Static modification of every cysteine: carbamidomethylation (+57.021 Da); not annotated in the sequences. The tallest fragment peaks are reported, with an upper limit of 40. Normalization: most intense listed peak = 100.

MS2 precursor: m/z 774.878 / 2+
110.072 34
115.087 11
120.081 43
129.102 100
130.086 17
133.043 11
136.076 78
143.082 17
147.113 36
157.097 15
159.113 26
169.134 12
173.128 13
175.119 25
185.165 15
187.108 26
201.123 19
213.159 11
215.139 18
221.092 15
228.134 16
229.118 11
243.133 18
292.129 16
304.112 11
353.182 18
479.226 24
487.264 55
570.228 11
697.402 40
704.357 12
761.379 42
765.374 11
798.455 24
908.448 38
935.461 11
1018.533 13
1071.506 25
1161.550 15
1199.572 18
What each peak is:
y1-H2O 129.102
Y immonium 136.076
F immonium 120.081
y8 761.379
y9 908.448
y1 147.113
a2 159.113
b2 187.108
y10 1071.506
y12 1199.572
y1-NH3 130.086
int. YGA 292.129
y7 704.357
Assignment: SVYGAYFGGSGDQLK (0.90)
Mods: none; Calculated mass: 1547.7256 Da; Intensity explained: 49%; Backbone bonds with an ion: 7 of 14; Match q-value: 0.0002; Residues the ladder does not order: S1-V2, G4-A5, G9-L14

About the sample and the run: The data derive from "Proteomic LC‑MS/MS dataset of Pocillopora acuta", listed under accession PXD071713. Taxonomy: Pocillopora acuta. The sample: material: whole larvae (pool of 10); time: stage 4 settler. The peptides result from digestion with trypsin. Note that the data were acquired on Q Exactive HF with HCD fragmentation.